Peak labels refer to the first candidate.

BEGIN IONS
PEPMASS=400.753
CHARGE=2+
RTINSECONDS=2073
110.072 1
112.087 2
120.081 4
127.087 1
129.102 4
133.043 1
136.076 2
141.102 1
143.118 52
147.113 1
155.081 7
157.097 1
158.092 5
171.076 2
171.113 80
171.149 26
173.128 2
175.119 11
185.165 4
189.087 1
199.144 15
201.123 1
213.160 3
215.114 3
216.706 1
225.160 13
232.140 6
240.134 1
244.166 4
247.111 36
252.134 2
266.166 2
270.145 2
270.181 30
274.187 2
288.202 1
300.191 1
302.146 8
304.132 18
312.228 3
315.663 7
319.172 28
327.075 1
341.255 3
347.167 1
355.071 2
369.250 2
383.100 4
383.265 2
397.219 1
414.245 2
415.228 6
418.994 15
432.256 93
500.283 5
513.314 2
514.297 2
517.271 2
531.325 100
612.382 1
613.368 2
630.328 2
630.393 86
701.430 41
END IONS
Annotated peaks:
175.119 y1 +R
232.140 y2 +G
319.172 y3 +S
432.256 y4 +L
531.325 y5 +V
266.166 y5++
630.393 y6 +V
701.430 y7 +A
171.113 b2 +VA
270.181 b3 +V
369.250 b4 +V
158.092 y1-NH3
215.114 y2-NH3
302.146 y3-NH3
414.245 y4-H2O
415.228 y4-NH3
513.314 y5-H2O
514.297 y5-NH3
612.382 y6-H2O
613.368 y6-NH3
143.118 a2
341.255 a4
171.149 internal VV-CO
173.128 internal LS-CO
185.165 internal VL-CO
199.144 internal VV
201.123 internal LS
213.160 internal VL
300.191 internal VLS
312.228 internal VVL
383.265 internal AVVL
112.087 imm. R-NH3
Potential peptides:
* VAVVLSGR	very strong, 99%
Molecular formula: C35H65N11O10; Monoisotopic mass: 799.4916 Da; Explained intensity: 81%; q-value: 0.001; Protein match: 60S ribosomal protein L27 (A0A0F7SI52); Taxon: Phaffia rhodozyma

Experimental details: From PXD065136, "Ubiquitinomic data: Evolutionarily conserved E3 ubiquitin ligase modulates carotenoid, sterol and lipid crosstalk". Sample species: Phaffia rhodozyma. Sample conditions: strain: CBS 6938; genotype: wild type; material: cells; time: 12 h culture; extract: K-ε-GG ubiquitin remnant peptide enrichment. Enzyme: trypsin. Tandem mass spectra were obtained on Q Exactive HF-X by means of HCD fragmentation.